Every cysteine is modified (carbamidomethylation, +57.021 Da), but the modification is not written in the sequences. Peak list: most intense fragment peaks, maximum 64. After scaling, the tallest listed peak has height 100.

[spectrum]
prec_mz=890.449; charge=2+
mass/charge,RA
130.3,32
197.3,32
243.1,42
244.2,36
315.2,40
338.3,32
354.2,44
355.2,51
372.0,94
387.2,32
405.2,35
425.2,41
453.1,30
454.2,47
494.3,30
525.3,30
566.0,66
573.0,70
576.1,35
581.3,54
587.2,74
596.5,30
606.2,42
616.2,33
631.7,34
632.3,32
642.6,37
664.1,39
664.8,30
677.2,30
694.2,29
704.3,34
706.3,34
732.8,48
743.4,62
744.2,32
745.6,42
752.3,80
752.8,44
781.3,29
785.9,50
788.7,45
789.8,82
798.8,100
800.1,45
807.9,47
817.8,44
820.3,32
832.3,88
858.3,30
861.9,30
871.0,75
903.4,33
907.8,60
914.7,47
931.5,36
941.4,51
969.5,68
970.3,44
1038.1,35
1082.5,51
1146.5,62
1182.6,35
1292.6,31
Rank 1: QNEVQVIHNEALEEK (confidence 99%)
PTMs: none
Matched intensity: 22%
Taxon: Trichodesmium erythraeum
Observed mass: 1778.883 Da
Explained peaks: 405.2 [y3 +EEK]; 832.3 [y7]; 969.5 [y8 +H]; 1082.5 [y9 +I]; 243.1 [b2 +QN]; 372.0 [b3 +E]; 596.5 [b10^2]; 354.2 [b3-H2O]; 453.1 [b4-H2O]; 454.2 [b4-NH3]; 581.3 [b5-H2O]; 970.3 [y8 iso1]

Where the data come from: The sample under study is from Trichodesmium erythraeum IMS101. Recorded for this sample: strain: IMS101. The proteins had been digested by trypsin. MS used: Orbitrap Fusion. Low-resolution MS/MS; allow 0.5 m/z on fragment masses.